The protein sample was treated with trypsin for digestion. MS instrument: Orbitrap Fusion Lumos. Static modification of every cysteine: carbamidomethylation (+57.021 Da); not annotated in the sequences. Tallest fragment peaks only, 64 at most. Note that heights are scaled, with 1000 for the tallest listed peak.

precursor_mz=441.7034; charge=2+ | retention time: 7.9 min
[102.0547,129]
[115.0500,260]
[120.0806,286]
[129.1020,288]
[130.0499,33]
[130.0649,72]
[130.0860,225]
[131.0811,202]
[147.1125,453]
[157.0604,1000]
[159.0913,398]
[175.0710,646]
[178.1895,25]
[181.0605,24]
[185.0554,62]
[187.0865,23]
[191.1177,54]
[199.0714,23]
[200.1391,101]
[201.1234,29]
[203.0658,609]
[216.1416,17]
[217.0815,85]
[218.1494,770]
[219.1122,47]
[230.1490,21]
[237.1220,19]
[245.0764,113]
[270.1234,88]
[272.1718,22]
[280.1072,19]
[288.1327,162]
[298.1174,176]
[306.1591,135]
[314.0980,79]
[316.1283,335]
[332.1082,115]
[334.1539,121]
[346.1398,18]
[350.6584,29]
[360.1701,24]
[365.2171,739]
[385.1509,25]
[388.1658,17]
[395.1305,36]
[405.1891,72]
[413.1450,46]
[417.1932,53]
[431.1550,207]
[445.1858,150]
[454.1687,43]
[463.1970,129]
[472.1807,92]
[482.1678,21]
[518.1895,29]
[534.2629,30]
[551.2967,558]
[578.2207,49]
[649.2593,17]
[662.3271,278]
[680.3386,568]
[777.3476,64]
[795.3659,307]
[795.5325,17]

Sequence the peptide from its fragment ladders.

A precursor at m/z 441.7034 with charge 2+ means a neutral mass of 881.392 Da.

For the y series, read from the C-terminus and start from water plus a proton (19.018):
y1 147.1125: +128.0947 = K
y2 218.1494: +71.0369 = A
y3 365.2171: +147.0677 = F
y4 551.2967: +186.0796 = W
y5 680.3386: +129.0419 = E
y6 795.3659: +115.0273 = D
Between the last y ion and the whole peptide (MH+): 87.03 = S

b series, read from the N-terminus, beginning at a proton (1.007):
b2 203.0658: +202.0585 = maybe A + M, or D + S; order not shown
b3 332.1082: +129.0424 = E
b4 518.1895: +186.0813 = W
Interval from the last b ion to the full peptide (MH+ less H2O): 346.20 = a stretch of undetermined residues

Match = SDEWFAK, mass (calc.) = 881.392 Da.

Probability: 0.99
Ion assignments: 102.0547 immonium E | 120.0806 immonium F | 129.1020 y1-H2O | 130.0860 y1-NH3 | 147.1125 y1 | 159.0913 immonium W | 175.0710 a2 | 185.0554 b2-H2O | 191.1177 internal-FA-CO | 200.1391 y2-H2O | 201.1234 y2-NH3 | 203.0658 b2 | 217.0815 internal-DE-CO | 218.1494 y2 | 219.1122 internal-FA | 245.0764 internal-DE | 288.1327 internal-EW-CO | 298.1174 internal-EW-H2O | 306.1591 internal-WF-CO | 314.0980 b3-H2O | 316.1283 internal-EW | 332.1082 b3 | 334.1539 internal-WF | 365.2171 y3 | 405.1891 internal-WFA | 413.1450 internal-DEW-H2O | 431.1550 internal-DEW | 445.1858 internal-EWF-H2O | 463.1970 internal-EWF | 518.1895 b4 | 551.2967 y4 | 578.2207 internal-DEWF | 662.3271 y5-H2O | 680.3386 y5 | 777.3476 y6-H2O | 795.3659 y6